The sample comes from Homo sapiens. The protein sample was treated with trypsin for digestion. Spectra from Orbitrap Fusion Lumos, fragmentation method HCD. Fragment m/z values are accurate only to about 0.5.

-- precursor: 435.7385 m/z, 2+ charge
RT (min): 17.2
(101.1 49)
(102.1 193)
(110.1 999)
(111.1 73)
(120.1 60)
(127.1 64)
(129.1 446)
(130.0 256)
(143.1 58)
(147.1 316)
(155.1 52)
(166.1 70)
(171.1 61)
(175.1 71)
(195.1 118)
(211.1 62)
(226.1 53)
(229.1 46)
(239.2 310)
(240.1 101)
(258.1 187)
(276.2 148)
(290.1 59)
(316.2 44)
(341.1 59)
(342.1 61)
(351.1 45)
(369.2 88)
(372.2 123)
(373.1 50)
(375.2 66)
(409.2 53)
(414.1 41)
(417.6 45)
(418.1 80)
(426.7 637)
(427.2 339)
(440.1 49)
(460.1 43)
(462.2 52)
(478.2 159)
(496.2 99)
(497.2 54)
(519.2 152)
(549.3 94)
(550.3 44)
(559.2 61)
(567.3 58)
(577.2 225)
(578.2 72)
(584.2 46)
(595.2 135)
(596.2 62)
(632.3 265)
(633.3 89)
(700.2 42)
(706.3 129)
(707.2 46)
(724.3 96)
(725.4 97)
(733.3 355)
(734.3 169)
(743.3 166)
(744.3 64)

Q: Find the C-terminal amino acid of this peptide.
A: Lysine, written K.

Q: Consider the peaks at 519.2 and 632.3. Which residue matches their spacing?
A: For a gap of 113.1, the match is leucine or isoleucine (L/I), with residue mass 113.1.

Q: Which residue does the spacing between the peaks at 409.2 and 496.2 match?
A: Delta = 87.0; match: serine (S) (residue mass 87.0).

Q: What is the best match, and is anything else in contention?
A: HTLGSVEK (confident, 99%)

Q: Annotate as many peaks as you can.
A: {"129.1": "y1-H2O", "147.1": "y1", "211.1": "a2", "239.2": "b2", "258.1": "y2-H2O", "276.2": "y2", "375.2": "y3", "409.2": "b4", "426.7": "prec-H2O 2+", "462.2": "y4", "478.2": "b5-H2O", "496.2": "b5", "519.2": "y5", "567.3": "a6", "577.2": "b6-H2O", "578.2": "b6-H2O M+1", "595.2": "b6", "596.2": "b6 M+1", "632.3": "y6", "633.3": "y6 M+1", "706.3": "b7-H2O", "707.2": "b7-H2O M+1", "724.3": "b7", "733.3": "y7", "734.3": "y7 M+1"}

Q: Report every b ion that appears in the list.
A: b2, b4, b5, b6 and b7.